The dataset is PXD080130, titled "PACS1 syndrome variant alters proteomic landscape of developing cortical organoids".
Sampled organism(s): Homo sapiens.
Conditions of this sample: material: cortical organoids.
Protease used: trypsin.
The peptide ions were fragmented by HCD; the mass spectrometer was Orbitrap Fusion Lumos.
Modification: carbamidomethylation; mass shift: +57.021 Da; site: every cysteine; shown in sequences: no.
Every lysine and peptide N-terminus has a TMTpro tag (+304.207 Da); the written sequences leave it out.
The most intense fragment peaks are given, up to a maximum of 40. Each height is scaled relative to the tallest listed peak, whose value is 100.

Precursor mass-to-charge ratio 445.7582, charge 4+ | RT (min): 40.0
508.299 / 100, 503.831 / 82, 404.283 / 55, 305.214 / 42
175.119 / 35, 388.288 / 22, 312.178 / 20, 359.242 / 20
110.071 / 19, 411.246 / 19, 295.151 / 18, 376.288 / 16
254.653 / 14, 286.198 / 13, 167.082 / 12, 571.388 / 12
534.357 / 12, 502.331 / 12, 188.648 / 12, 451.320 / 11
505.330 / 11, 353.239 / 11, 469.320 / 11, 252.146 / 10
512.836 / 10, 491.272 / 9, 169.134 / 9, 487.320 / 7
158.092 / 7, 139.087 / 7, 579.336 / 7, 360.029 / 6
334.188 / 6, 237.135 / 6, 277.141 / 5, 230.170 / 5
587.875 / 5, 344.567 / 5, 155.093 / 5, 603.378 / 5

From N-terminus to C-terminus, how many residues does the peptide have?
Length: 10 residues.

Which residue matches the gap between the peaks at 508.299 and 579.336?
A difference of 71.037 is observed; it matches alanine (A), residue mass 71.037.

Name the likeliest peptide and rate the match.
VTKS[Phospho]PAPVHR
Certainty: confident, 99%
Not ruled out: none close

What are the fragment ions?
imm. H 110.071
y1-17 158.092
y1 175.119
internal VH 237.135
y4^2 254.653
y2-17 295.151
tag ion 305.214
y2 312.178
internal PVH 334.188
a1 376.288
b1 404.283
y3 411.246
b3^2 469.320
b2-18 487.320
y4-17 491.272
b4-98^2 503.831
b2 505.330
y4 508.299
internal TK 534.357
y5 579.336
b6-98^2 587.875

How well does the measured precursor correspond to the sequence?
The theoretical value, m/z 445.7586, yields a relative error of -0.9 ppm.